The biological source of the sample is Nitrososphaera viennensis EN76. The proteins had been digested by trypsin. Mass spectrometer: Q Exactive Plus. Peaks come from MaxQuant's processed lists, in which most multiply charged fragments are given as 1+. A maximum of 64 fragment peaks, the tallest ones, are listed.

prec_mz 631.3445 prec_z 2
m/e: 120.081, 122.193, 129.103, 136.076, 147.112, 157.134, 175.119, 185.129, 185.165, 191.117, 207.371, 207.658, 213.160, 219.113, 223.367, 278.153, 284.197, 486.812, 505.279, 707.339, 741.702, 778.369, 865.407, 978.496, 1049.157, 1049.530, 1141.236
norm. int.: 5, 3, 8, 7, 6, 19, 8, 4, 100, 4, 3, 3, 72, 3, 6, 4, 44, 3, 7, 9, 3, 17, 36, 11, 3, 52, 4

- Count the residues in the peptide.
  It has 12 residues.

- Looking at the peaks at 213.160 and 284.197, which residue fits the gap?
  Spacing 71.037 -> alanine (A), residue mass 71.037.

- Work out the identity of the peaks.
  147.112 [y1 +K], 278.153 [y2 +M], 505.279 [y4 +NL], 707.339 [y6 +SD], 778.369 [y7 +A], 865.407 [y8 +S], 978.496 [y9 +L], 1049.530 [y10 +A], 213.160 [b2 +IV], 284.197 [b3 +A], 129.103 [y1-H2O], 185.165 [a2], 157.134 [internal AL-CO], 185.129 [internal AL]

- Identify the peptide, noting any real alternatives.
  {"IVALSASDNLMK": "secure, 99%"}